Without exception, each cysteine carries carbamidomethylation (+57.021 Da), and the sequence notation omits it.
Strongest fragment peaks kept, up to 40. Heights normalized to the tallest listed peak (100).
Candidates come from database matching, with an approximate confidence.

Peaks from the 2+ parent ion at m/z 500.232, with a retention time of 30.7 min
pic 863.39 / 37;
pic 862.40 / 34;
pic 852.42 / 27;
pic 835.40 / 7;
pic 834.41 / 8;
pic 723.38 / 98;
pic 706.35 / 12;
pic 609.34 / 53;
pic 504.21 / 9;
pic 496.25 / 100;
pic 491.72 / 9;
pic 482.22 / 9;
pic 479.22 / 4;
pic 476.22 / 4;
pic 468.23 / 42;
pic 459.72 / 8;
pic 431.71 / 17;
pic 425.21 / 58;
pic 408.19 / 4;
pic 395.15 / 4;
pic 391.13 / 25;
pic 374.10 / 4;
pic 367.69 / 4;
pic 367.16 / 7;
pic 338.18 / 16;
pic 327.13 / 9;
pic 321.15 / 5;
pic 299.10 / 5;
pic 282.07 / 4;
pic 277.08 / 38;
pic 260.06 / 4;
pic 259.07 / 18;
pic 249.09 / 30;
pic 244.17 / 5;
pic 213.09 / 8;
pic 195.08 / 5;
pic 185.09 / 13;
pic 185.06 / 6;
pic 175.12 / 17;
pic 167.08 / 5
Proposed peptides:
1. M[+15.9949]ENLASYR (0.99)
Modifications: oxidation on M1 | Molecular formula: C41H66N12O15S | Explained intensity: 78% | Taxon: Homo sapiens | Observed mass: 998.449 Da | Order not fixed by the main ion series: none
What each peak is: 496.25 -> y4, 723.38 -> y6, 425.21 -> y3, 609.34 -> y5, 468.23 -> precursor-CH4SO^2, 277.08 -> b2, 249.09 -> a2, 852.42 -> y7, 391.13 -> b3, 259.07 -> b2-H2O, 175.12 -> y1, 338.18 -> y2, 706.35 -> y6-NH3, 327.13 -> b3-CH4SO, 504.21 -> b4, 491.72 -> precursor-NH3^2, 834.41 -> y7-H2O, 213.09 -> b2-CH4SO, 321.15 -> y2-NH3, 374.10 -> b3-NH3, 476.22 -> a4, 408.19 -> y3-NH3, 479.22 -> y4-NH3

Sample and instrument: Taxon: Homo sapiens. Proteins were subjected to digestion with trypsin. Fragmented using HCD.